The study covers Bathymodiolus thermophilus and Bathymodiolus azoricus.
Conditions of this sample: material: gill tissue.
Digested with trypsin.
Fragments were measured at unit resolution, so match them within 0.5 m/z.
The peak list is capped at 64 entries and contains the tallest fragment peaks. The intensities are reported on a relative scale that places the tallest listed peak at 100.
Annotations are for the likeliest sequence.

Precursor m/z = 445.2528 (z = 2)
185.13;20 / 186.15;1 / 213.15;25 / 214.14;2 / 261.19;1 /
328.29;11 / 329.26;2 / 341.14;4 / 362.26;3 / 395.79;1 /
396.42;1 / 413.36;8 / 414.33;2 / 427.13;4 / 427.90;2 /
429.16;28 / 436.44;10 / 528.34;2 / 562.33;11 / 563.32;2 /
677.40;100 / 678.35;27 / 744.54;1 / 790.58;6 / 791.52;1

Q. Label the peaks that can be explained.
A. 261.19: y2 +NK, 362.26: y3 +T, 562.33: y5 +IS, 677.40: y6 +D, 790.58: y7 +L, 213.15: b2 +VL, 328.29: b3 +D, 528.34: b5 +IS, 185.13: a2, 413.36: a4, 436.44: precursor-H2O^2+, 563.32: y5 isotope, 678.35: y6 isotope, 791.52: y7 isotope

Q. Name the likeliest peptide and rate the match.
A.
* VLDISTNK	99%

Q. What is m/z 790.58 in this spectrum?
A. m/z 790.58 corresponds to y7, i.e. the last 7 residues (LDISTNK), charge 1+.

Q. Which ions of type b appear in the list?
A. b2, b3 and b5.